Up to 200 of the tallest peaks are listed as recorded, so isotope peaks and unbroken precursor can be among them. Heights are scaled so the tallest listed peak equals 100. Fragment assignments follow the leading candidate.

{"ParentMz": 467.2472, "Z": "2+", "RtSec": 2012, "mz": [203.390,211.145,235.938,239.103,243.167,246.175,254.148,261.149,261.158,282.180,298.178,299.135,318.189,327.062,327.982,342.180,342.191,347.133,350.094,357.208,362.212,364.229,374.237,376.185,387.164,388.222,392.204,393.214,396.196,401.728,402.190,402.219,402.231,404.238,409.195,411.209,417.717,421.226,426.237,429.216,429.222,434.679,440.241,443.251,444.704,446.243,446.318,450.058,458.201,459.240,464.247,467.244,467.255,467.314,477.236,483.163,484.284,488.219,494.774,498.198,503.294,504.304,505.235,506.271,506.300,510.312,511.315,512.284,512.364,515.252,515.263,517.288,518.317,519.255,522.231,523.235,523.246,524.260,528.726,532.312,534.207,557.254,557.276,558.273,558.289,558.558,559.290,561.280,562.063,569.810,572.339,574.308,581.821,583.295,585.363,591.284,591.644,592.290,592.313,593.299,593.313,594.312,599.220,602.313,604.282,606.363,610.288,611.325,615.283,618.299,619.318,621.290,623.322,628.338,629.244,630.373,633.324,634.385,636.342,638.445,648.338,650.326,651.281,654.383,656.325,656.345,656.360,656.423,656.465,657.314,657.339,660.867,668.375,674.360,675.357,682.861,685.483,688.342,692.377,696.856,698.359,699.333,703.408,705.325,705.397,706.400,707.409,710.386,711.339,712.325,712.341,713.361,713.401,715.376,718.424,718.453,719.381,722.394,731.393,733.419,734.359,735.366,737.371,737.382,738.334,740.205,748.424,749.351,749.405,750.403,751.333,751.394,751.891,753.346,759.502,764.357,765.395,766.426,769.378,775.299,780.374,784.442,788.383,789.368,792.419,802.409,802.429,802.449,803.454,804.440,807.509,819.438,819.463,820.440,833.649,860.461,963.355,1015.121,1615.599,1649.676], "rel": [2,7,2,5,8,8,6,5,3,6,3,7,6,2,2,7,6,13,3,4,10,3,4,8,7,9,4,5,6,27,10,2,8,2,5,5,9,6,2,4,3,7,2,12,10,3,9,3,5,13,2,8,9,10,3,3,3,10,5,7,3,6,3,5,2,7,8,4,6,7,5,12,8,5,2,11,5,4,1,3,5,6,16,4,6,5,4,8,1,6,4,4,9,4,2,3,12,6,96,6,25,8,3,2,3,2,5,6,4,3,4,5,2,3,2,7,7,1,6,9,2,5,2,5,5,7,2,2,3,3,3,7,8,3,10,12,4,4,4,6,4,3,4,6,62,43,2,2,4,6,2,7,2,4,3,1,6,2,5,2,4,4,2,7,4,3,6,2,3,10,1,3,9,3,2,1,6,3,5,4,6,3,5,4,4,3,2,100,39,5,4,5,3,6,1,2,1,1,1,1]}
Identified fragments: internal PIS at 298.178, y3 at 374.237, y7-NH3²⁺ at 393.214, y7²⁺ at 401.728, y7²⁺ M+1 at 402.231, b4-H2O at 411.209, b4 at 429.216, internal PISMQ at 557.276, y5-H2O at 574.308, y5 at 592.313, y5 M+1 at 593.313, y5 M+2 at 594.312, internal PISMQV at 656.345, y6 at 705.397, y6 M+1 at 706.400, y6 M+2 at 707.409, b7-H2O at 769.378, y7-H2O at 784.442, y7 at 802.449, y7 M+1 at 803.454
Putative IDs:
  MPISMQVK [95%]
Molecular formula: C40H72N10O11S2 | Calculated monoisotopic mass: 932.4823 Da | Precursor error: -2.7 ppm | Matched intensity: 35% | Backbone bonds with an ion: 5 of 7 | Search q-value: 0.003 | Source protein: Bifunctional protein GlmU (NEF87_000117, A0ABY6HJY3) | Species: Candidatus Lokiarchaeum

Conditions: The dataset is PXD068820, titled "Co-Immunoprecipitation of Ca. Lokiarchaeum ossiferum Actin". Material from Candidatus Lokiarchaeum ossiferum was analysed. Mild formaldehyde crosslinking, detergent lysis, anti-Lokiactin or IgG magnetic-bead IP; on-bead LysC/trypsin digestion, C18 StageTips; nanoLC (Aurora C18, 60 min gradient) on timsTOF HT in DDA-PASEF mode; FragPipe label-free quantification. Recorded for this sample: material: formaldehyde-crosslinked cell lysate; treatment: IgG beads (control); extract: immunoprecipitation, on-bead digest. Digestion protease: trypsin. Instrument: timsTOF HT.